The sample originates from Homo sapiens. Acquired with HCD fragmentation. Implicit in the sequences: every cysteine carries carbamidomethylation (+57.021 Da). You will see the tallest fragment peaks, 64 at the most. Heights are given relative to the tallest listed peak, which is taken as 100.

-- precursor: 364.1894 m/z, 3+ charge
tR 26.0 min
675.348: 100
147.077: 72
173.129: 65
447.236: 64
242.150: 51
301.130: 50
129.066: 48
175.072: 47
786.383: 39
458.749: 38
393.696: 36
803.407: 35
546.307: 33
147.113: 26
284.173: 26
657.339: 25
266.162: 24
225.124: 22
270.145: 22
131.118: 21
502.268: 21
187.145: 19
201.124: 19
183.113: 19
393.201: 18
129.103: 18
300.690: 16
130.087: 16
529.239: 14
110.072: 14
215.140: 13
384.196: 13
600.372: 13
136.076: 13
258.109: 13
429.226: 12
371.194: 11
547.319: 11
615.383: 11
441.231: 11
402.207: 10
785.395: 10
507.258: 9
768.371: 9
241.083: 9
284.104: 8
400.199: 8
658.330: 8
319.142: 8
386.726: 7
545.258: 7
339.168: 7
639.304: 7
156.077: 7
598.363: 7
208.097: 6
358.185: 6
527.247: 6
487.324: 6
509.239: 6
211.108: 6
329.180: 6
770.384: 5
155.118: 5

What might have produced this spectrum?
SSLQEVYHK
Confidence: almost certain, 99%

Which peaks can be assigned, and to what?
147.113 is y1, 284.173 is y2, 447.236 is y3, 546.307 is y4, 675.348 is y5, 803.407 is y6, 402.207 is y6++, 458.749 is y7++, 502.268 is y8++, 175.072 is b2, 545.258 is b5, 129.103 is y1-H2O, 130.087 is y1-NH3, 266.162 is y2-H2O, 429.226 is y3-H2O, 657.339 is y5-H2O, 785.395 is y6-H2O, 786.383 is y6-NH3, 393.201 is y6-H2O++, 393.696 is y6-NH3++, 270.145 is b3-H2O, 527.247 is b5-H2O, 147.077 is a2, 358.185 is parent-H2O+++, 173.129 is SL-CO internal, 183.113 is SL-H2O internal, 201.124 is SL internal, 242.150 is LQ internal, 258.109 is QE internal, 301.130 is YH internal, 371.194 is LQE internal, 400.199 is VYH internal, 529.239 is EVYH internal, 110.072 is immonium H, 136.076 is immonium Y

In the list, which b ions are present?
b2 and b5.

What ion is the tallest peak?
m/z 675.348 is labelled y5, which refers to the last 5 residues (EVYHK), charge 1+.

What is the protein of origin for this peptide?
Proteasome subunit alpha type-5 (PSMA5, P28066), residues 179 to 187.

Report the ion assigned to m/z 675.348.
At m/z 675.348: y5, corresponding to the last 5 residues (EVYHK), charge 1+.